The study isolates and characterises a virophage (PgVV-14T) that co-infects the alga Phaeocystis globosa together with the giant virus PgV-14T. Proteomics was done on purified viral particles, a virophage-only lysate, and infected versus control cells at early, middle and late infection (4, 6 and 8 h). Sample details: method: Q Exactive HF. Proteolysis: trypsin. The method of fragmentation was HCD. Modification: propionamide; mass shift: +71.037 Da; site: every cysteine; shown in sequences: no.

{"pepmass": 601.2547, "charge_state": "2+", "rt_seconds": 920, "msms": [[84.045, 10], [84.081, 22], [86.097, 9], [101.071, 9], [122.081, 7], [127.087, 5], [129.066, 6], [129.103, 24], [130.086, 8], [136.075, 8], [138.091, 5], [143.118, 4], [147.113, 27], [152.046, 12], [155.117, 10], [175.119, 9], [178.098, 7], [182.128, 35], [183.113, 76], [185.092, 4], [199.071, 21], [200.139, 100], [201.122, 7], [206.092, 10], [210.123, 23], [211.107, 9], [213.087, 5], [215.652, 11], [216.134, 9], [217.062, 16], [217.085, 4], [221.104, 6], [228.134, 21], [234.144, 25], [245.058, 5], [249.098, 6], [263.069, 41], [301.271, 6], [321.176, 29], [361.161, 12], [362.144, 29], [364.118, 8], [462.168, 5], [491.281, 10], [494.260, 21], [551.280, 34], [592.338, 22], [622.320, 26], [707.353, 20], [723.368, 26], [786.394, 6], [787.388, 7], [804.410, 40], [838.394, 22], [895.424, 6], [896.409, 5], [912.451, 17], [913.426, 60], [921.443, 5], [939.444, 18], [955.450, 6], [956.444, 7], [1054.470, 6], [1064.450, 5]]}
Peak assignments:
y1 147.113
y2 234.144
y4 494.260
y5 551.280
y6 622.320
y7 723.368
y8 838.394
y9 939.444
y10 1054.470
b2 263.069
b3 364.118
y1-H2O 129.103
y1-NH3 130.086
y2-H2O 216.134
b2-CH4SO 199.071
b2-H2O 245.058
imm(K-NH3) 84.081
imm(Y) 136.075
Interpretation: M(ox)DTDTAGPYSK (prob. 99%)
Elemental formula: C49H76N12O21S
Calculated monoisotopic mass: 1200.4969 Da
Matched intensity: 33%
Bonds covered: 9 of 10
From protein: Tr-type G domain-containing protein (PANT1444_LOCUS10410, A0A7S0ELL7)
Position in protein: 163-173
Measured neutral mass: 1200.495 Da
Stretches of unproven order: P8-Y9